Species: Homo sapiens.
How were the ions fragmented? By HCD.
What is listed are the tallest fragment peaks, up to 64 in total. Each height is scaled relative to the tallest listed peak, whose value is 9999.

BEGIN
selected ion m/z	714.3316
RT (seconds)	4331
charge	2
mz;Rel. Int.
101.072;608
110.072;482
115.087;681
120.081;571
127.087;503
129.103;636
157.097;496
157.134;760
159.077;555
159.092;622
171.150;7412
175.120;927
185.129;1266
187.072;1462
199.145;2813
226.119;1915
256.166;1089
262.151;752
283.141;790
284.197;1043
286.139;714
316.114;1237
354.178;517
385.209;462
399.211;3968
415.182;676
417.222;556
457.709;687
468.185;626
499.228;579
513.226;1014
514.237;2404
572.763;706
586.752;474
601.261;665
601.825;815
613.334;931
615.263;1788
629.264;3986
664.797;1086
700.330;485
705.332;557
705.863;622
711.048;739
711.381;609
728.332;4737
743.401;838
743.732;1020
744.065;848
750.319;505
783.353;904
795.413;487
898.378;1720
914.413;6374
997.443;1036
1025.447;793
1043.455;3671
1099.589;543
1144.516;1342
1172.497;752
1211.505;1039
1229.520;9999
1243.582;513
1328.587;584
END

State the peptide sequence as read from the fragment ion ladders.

The 2+ precursor ion, m/z 714.3316, has neutral mass 1426.649 Da.

y fragments, read from the C-terminus, starting with one water and one proton (19.018):
y1 175.120: +156.102 = R
y2 262.151: +87.031 = S
y3 399.211: +137.060 = H
y4 514.237: +115.026 = D
y5 629.264: +115.027 = D
y6 728.332: +99.068 = V
y8 1043.455: +315.123 = a gap, perhaps E + W
y9 1172.497: +129.042 = E
y10 1229.520: +57.023 = G
y11 1328.587: +99.067 = V
Mass difference, last y ion to MH+: 99.07 = V

Start at 1.007 (a proton) and follow the b series from the N-terminus:
b2 199.145: +198.138 = possibly V + V
b3 256.166: +57.021 = G
b4 385.209: +129.043 = E
b6 700.330: +315.121 = a gap, perhaps E + W

Sequence with mass gaps: VVGE[gap 315.121]VDDHSR.

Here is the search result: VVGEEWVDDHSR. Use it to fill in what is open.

- EW: calculated 315.122, observed 315.121
Whole peptide: calculated 1426.648 Da, measured 1426.649.

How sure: 99%
Labelled peaks: 110.072: imm H; 129.103: int VG-CO; 157.097: int VG; 159.077: int GE-CO; 159.092: imm W; 171.150: a2; 175.120: y1; 187.072: int GE; 199.145: b2; 256.166: b3; 262.151: y2; 286.139: int VGE; 316.114: int GEE; 385.209: b4; 399.211: y3; 415.182: int VGEE; 457.709: y7++; 513.226: y8-H2O++; 514.237: y4; 586.752: y9++; 615.263: y10++; 629.264: y5; 664.797: y11++; 700.330: b6; 705.332: prec-H2O++; 728.332: y6; 1025.447: y8-H2O; 1043.455: y8; 1172.497: y9; 1211.505: y10-H2O; 1229.520: y10; 1328.587: y11